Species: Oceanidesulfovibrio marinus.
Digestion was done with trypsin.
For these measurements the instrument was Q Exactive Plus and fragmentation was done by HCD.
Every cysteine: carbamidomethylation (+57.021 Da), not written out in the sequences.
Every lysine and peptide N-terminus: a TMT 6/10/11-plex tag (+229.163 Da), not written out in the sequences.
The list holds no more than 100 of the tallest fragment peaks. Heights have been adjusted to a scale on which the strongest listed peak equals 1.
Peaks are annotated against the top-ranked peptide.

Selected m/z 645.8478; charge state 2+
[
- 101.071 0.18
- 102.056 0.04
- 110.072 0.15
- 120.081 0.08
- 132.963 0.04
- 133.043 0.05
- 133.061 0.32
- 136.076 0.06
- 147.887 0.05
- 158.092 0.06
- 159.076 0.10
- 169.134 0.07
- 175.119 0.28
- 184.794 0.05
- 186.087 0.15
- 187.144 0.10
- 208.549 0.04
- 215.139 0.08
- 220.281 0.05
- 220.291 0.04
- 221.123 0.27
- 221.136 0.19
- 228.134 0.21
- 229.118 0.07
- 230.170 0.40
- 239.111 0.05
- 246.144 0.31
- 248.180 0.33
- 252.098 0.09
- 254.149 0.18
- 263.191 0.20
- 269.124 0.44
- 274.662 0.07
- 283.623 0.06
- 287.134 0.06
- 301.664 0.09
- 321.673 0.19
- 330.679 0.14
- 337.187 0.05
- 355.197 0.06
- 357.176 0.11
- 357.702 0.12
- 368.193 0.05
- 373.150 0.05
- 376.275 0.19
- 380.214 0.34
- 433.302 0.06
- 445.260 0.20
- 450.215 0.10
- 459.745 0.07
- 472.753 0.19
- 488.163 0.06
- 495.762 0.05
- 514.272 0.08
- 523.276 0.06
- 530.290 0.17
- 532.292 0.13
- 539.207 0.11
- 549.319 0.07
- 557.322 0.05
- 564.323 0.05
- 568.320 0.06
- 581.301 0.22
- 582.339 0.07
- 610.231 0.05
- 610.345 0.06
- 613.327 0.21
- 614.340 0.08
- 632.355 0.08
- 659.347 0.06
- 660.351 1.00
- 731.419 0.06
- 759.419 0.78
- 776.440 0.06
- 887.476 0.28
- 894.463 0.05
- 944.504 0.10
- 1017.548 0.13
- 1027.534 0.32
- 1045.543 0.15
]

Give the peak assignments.
ion	m/z
y1	133.061
y2	246.144
b3	445.260
b4	532.292
b5	660.351
b6	759.419
b7	887.476
b8	944.504
b9	1045.543
y2-H2O	228.134
y2-NH3	229.118
y6-H2O	613.327
b9-H2O	1027.534
a5	632.355
a6	731.419
a9	1017.548
ASQ-H2O internal	269.124
ASQ internal	287.134
Q immonium	101.071
tag ion	230.170

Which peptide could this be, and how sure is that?
SGASQVQGTIN
How sure: 99%
Lower-ranked matches: -

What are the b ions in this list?
b3, b4, b5, b6, b7, b8 and b9.